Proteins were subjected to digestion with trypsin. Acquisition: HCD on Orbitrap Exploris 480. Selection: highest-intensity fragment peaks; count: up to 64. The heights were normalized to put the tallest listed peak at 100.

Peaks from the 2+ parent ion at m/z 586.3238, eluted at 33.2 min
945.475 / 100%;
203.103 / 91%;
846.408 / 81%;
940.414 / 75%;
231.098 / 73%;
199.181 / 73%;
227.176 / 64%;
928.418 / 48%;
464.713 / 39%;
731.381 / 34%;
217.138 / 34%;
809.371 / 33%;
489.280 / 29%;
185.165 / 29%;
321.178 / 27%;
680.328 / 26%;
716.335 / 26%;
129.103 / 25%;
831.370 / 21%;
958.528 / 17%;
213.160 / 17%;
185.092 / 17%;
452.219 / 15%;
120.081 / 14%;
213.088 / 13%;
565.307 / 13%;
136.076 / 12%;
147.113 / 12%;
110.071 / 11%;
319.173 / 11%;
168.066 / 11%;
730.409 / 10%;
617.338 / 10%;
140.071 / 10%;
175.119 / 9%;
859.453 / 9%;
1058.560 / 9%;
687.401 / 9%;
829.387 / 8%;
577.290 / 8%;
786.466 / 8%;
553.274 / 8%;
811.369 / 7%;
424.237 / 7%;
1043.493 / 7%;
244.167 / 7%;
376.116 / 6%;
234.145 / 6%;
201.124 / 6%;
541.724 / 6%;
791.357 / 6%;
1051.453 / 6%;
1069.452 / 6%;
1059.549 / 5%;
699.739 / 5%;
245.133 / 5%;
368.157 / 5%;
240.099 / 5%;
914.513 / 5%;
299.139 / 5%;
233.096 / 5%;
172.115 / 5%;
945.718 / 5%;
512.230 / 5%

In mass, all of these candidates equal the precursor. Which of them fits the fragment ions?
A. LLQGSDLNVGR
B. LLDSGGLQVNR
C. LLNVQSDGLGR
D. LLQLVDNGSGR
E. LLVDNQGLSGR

Answer: E

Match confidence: 99%
Explained peaks:
175.119,y1
319.173,y3
489.280,y5
617.338,y6
731.381,y7
846.408,y8
945.475,y9
1058.560,y10
227.176,b2
829.387,y8-17
199.181,a2
Probable second peptide in the scan: TEMEDLMSSK (2+, m/z 585.76): y1 147.113, b2 231.098, y2 234.145, y3 321.178, y4 452.219, y5 565.307, y6 680.328, y7 809.371, y8 940.414, y9 1069.452